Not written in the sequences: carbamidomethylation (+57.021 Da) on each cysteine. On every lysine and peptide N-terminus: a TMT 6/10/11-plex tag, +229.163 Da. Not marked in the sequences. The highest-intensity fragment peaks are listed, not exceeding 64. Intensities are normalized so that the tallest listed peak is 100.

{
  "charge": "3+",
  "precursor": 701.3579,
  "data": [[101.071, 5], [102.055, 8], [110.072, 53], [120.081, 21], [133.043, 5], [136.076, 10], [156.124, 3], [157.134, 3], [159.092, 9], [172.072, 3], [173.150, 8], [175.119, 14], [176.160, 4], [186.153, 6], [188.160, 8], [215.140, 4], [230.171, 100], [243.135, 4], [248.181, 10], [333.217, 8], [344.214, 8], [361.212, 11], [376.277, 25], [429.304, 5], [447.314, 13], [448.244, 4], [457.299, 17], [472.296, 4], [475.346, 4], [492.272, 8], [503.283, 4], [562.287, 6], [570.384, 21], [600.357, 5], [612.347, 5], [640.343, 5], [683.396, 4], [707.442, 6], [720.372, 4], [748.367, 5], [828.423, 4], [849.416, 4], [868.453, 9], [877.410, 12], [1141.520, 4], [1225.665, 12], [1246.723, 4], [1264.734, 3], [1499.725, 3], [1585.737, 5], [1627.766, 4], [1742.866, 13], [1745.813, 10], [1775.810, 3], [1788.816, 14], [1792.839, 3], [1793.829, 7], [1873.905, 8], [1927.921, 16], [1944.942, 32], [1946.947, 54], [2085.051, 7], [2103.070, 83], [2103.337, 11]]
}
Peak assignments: {"cleaved tag": 230.171, "y1+": 376.277, "y2+": 447.314, "y9+": 1225.665, "b6+": 877.410, "b1+": 361.212, "imm W": 159.092, "imm E": 102.055, "a1+": 333.217, "b4+": 562.287, "y2-H2O+": 429.304, "b5+": 748.367, "b2+": 448.244, "a6+": 849.416, "b8+": 1141.520, "a5+": 720.372}
Proposed sequence: MSGGWELELNGTEAK and a sodium ion in place of a proton (+21.982 Da), position not fixed by the fragments
Probability correct: 40%
Precursor neutral mass: 2101.052 Da

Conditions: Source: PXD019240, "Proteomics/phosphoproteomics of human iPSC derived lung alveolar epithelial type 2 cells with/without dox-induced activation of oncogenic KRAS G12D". Sample: Homo sapiens. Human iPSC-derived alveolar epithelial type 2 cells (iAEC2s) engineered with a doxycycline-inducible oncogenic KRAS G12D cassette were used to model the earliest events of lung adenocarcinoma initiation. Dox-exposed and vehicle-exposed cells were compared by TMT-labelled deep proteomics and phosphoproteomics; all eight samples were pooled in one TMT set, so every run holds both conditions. Sample conditions: strain: iPSC line with NKX2-1 GFP and SFTPC tdTomato reporters; material: iPSC-derived alveolar epithelial type 2 cells; genotype: doxycycline-inducible KRAS G12D in AAVS1; extract: whole proteome; tmt mix: doxycycline vs vehicle. Proteins were proteolysed with trypsin. Instrument = Q Exactive HF-X. Peaks come from MaxQuant's processed lists, in which most multiply charged fragments are given as 1+.